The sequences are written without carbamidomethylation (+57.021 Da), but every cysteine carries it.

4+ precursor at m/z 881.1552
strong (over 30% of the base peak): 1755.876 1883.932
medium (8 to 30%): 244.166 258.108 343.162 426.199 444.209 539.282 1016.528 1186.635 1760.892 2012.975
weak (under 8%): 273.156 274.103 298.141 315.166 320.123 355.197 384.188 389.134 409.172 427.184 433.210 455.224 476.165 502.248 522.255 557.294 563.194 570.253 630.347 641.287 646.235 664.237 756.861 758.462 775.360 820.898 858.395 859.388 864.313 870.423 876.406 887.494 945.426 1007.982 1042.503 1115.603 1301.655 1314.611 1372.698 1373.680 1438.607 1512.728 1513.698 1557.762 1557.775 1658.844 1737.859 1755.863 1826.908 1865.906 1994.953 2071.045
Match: DNLTLW(+31.99)TSSDSGEAEGAPTGQADAVEEKKEEPK
ID confidence: 90%
Competing matches: none
Molecular formula: C146H229N39O62
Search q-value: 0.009
From protein: 14-3-3 domain-containing protein (BJF96_g7438, A0A2J8BWQ1)
Protein's organism: Verticillium dahliae
Stretches of unproven order: D1-L3, S8-E13, G20-Q21, E27-K28, P32-K33
What each peak is:
y2 244.166
internal GEA 258.108
internal SGE 274.103
a3 315.166
internal W(+31.99)T 320.123
b3 343.162
y3-H2O 355.197
internal PTGQ 384.188
b4-H2O 426.199
b4-NH3 427.184
internal TLW(+31.99) 433.210
b4 444.209
internal PTGQA 455.224
y4 502.248
b5-H2O 539.282
b5 557.294
internal PTGQAD 570.253
y5 630.347
b6 775.360
y15-H2O 2+ 820.898
b7-H2O 858.395
b7-NH3 859.388
b7 876.406
y7 887.494
b8-H2O 945.426
y8 1016.528
y20 2+ 1042.503
y9 1115.603
y10 1186.635
y11 1301.655
y26-H2O 2+ 1314.611
y12 1372.698
b13 1438.607
y14 1557.775
y15 1658.844
y16-H2O 1737.859
y16 1755.876
y17 1826.908
y18-H2O 1865.906
y18 1883.932
y19-H2O 1994.953
y19 2012.975

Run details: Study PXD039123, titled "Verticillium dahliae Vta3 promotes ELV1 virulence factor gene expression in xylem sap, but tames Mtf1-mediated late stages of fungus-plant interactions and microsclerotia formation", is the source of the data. Sample origin: Verticillium dahliae JR2. Recorded for this sample: strain: JR2; material: mycelium; medium: potato dextrose medium; time: 5 days growth; extract: GFP-Trap pull-down eluate. Proteolysis: trypsin. These spectra were measured on Q Exactive HF. Multiply charged fragments may be listed at their singly charged m/z, since the data were charge-deconvoluted.